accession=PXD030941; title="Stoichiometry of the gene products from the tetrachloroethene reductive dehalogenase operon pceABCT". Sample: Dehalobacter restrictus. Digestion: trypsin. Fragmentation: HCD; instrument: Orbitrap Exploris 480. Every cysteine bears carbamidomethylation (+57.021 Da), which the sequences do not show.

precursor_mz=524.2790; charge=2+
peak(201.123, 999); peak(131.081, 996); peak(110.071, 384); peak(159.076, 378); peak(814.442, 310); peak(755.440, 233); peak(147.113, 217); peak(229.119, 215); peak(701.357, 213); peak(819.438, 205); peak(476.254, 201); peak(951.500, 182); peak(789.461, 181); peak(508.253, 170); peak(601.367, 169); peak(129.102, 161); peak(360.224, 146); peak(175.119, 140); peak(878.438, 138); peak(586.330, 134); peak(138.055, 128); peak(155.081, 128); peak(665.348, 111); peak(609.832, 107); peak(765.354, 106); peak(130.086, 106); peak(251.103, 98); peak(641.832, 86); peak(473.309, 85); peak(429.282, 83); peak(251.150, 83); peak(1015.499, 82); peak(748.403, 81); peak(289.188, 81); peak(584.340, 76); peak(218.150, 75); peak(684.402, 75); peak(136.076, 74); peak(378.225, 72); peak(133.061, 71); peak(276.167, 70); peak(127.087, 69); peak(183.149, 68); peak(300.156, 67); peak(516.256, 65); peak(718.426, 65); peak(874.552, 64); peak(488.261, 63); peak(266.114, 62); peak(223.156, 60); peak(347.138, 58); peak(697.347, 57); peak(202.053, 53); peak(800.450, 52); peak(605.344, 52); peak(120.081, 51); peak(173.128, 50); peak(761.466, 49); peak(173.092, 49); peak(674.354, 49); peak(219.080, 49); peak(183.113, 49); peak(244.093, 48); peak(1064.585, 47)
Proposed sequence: DIAM[+15.9949]QIAAAK - confident, 99%
Error: +0.4 ppm
Intensity explained: 34%
Species: Dehalobacter restrictus
Fragment annotation: 147.113 = y(1), 218.150 = y(2), 289.188 = y(3), 360.224 = y(4), 473.309 = y(5), 601.367 = y(6), 748.403 = y(7), 819.438 = y(8), 229.119 = b(2), 300.156 = b(3), 129.102 = y(1)-H2O, 130.086 = y(1)-NH3, 584.340 = y(6)-NH3, 684.402 = y(7)-CH4SO, 755.440 = y(8)-CH4SO, 201.123 = a(2), 347.138 = internal-AM[+15.9949]Q